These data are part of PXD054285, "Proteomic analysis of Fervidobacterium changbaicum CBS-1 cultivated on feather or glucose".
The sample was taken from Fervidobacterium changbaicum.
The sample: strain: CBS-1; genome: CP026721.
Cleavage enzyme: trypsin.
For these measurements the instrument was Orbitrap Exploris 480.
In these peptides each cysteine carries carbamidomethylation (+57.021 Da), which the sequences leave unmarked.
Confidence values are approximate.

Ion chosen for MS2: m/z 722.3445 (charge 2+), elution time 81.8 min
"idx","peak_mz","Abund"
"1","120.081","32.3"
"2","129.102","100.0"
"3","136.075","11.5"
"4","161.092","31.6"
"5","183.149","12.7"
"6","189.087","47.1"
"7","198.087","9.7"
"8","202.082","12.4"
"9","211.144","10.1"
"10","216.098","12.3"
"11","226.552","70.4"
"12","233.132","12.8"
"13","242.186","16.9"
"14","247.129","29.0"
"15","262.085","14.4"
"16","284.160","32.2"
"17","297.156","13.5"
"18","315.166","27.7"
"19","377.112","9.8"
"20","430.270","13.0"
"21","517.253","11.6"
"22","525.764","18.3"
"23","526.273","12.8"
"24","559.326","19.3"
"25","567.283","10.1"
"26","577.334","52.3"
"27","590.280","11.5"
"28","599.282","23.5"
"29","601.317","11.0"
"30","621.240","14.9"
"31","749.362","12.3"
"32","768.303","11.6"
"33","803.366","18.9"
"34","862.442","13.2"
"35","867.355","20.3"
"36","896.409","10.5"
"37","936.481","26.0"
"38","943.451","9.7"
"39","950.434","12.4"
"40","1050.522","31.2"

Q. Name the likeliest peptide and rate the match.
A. TSIKFPFDNM(ox)LD (0.99)

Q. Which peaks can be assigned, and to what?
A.
- 577.334: b5
- 189.087: b2
- 120.081: imm F
- 284.160: b3-H2O
- 161.092: a2
- 1050.522: b9
- 247.129: y2
- 936.481: b8
- 599.282: b10²⁺
- 867.355: y7
- 559.326: b5-H2O
- 525.764: b9²⁺
- 242.186: internal IK
- 262.085: internal NM(ox)
- 430.270: b4
- 517.253: b9-NH3²⁺
- 590.280: b10-H2O²⁺
- 377.112: internal DNM(ox)

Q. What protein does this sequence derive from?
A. ABC transporter substrate-binding protein (CBS1_04840, A0ABX5QRL8), residues 577 to 588.

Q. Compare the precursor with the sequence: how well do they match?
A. Theoretical m/z 722.3449; mass error -0.5 ppm.

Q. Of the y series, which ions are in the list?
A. y2 and y7.

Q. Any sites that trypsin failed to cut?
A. Yes, 1; the enzyme did not cut after K4.